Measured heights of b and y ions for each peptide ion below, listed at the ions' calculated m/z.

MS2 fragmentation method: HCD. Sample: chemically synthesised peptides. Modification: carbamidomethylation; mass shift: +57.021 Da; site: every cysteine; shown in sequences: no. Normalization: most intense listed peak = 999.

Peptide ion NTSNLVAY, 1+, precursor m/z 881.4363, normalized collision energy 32
182.081 90 y1
216.098 699 b2
253.118 80 y2
303.130 150 b3
417.173 410 b4
530.257 999 b5
629.325 170 b6
700.362 50 b7

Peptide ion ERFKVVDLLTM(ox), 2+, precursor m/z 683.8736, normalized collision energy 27
166.053 320 y1
267.101 999 y2
286.151 20 b2
380.185 160 y3
433.219 10 b3
437.743 30 b7++
493.269 70 y4
494.285 120 b8++
550.827 140 b9++
561.314 60 b4
601.351 230 b10++
608.296 50 y5
619.352 70 y10++
660.383 120 b5
707.364 40 y6
759.451 170 b6
806.433 10 y7
874.478 210 b7
987.562 190 b8
1100.646 529 b9
1201.694 90 b10

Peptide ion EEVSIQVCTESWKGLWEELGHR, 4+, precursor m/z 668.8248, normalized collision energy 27
175.119 182 y1
259.092 613 b2
358.161 114 b3
369.199 295 y3
445.193 91 b4
463.728 136 y7++
482.283 91 y4
548.780 114 y9++
558.277 114 b5
611.326 204 y5
612.828 182 y10++
629.965 545 y15+++
662.988 726 y16+++
686.336 159 b6
705.674 999 y17+++
705.867 136 y11++
740.369 250 y6
743.369 386 y18+++
749.383 409 y12++
772.379 659 y19+++
805.402 318 y20+++
813.905 386 y13++
864.429 931 y14++
926.448 227 y7
944.444 954 y15++
945.435 545 b8
993.978 908 y16++
1058.007 363 y17++
1096.553 204 y9
1114.549 91 y18++

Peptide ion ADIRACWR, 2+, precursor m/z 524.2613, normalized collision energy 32
175.119 40 y1
431.229 999 y6++
521.229 10 y3
592.266 50 y4
687.324 20 b6

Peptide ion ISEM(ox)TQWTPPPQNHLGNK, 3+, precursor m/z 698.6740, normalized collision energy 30
147.113 40 y1
201.123 60 b2
318.177 90 y3
330.166 10 b3
431.261 40 y4
454.241 130 y8++
477.201 50 b4
502.767 500 y9++
551.294 999 y10++
568.320 40 y5
578.249 20 b5
601.817 70 y11++
682.363 40 y6
706.308 110 b6
810.422 20 y7
892.387 60 b7
907.474 410 y8
990.965 20 y17++
993.435 50 b8
1004.527 430 y9
1101.580 639 y10
1202.628 60 y11

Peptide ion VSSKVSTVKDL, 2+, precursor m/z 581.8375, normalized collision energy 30
132.102 40 y1
187.108 210 b2
247.129 250 y2
375.224 400 y3
402.235 140 b4
445.271 70 y8++
458.777 50 b9++
474.292 50 y4
488.787 310 y9++
501.303 240 b5
516.290 999 b10++
532.303 470 y10++
575.340 70 y5
588.335 80 b6
662.372 320 y6
689.383 180 b7
761.440 240 y7
788.451 440 b8
889.535 70 y8
916.546 100 b9
976.567 190 y9
1031.573 20 b10
1063.599 120 y10

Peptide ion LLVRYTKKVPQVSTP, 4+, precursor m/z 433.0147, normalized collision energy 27
116.071 999 y1
217.118 20 y2
227.175 100 b2
442.947 50 b11+++
475.970 50 b12+++
501.827 20 b8++
504.980 60 b13+++
538.663 70 b14+++
539.323 30 y14+++
551.361 60 b9++
599.887 10 b10++
645.408 30 b5
663.916 190 b11++
713.451 110 b12++
746.456 30 b6
756.967 90 b13++
874.551 20 b7
1101.714 10 b9

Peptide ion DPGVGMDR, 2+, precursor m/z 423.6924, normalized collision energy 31
175.119 290 y1
213.087 290 b2
270.108 460 b3
290.146 30 y2
366.179 190 y7++
369.177 30 b4
421.186 60 y3
478.208 999 y4
577.276 280 y5
634.298 769 y6
731.350 30 y7

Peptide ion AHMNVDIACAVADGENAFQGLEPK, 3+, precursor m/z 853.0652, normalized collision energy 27
147.113 130 y1
209.103 60 b2
244.166 999 y2
373.208 250 y3
391.187 50 b7++
426.705 130 b8++
506.721 190 b9++
542.239 260 b10++
543.314 260 y5
553.255 60 b5
591.773 120 b11++
668.282 140 b6
671.372 150 y6
781.366 270 b7
818.441 360 y7
870.377 150 b17++
889.478 180 y8
1003.521 290 y9
1012.434 130 b9
1036.452 60 b20++
1083.471 519 b10
1132.563 120 y10
1182.539 370 b11
1189.585 330 y11
1253.577 110 b12
1304.612 310 y12
1368.604 60 b13
1375.649 340 y13
1554.667 40 b15

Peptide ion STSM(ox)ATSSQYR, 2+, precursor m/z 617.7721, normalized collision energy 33
175.119 130 y1
189.087 110 b2
276.119 40 b3
338.182 140 y2
480.216 50 y8++
553.273 290 y4
640.305 649 y5
741.353 999 y6
812.390 989 y7
959.425 120 y8
1046.457 190 y9

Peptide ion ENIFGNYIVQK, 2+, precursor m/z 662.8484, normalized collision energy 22
147.113 177 y1
244.093 483 b2
275.171 403 y2
357.177 419 b3
374.240 435 y3
484.764 145 y8++
487.324 145 y4
504.245 97 b4
541.306 129 y9++
650.387 161 y5
675.310 32 b6
764.430 129 y6
821.452 838 y7
838.373 32 b7
951.457 81 b8
968.520 999 y8
1050.526 81 b9
1081.604 193 y9
1178.584 32 b10

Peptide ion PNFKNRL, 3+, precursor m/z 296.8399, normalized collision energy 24
132.102 30 y1
212.103 500 b2
244.137 40 b4++
265.674 90 y4++
288.203 120 y2
339.208 500 y5++
359.171 150 b3
379.209 100 b6++
396.230 869 y6++
402.246 999 y3
530.341 619 y4
677.409 130 y5

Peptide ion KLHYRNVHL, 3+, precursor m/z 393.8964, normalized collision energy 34
132.102 394 y1
242.186 50 b2
269.161 525 y2
319.690 20 y5++
368.229 30 y3
379.245 20 b3
401.222 121 y6++
406.730 91 b6++
456.264 101 b7++
469.751 999 y7++
482.272 30 y4
524.794 81 b8++
526.293 434 y8++
638.373 61 y5
801.437 282 y6
812.453 30 b6
911.521 30 b7
938.495 30 y7

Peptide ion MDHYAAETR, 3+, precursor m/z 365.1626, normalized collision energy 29
175.119 529 y1
276.167 999 y2
384.134 380 b3
405.209 430 y3
424.206 140 y7++
476.246 619 y4
481.720 60 y8++
547.197 100 b4
547.283 549 y5
618.234 40 b5
710.347 609 y6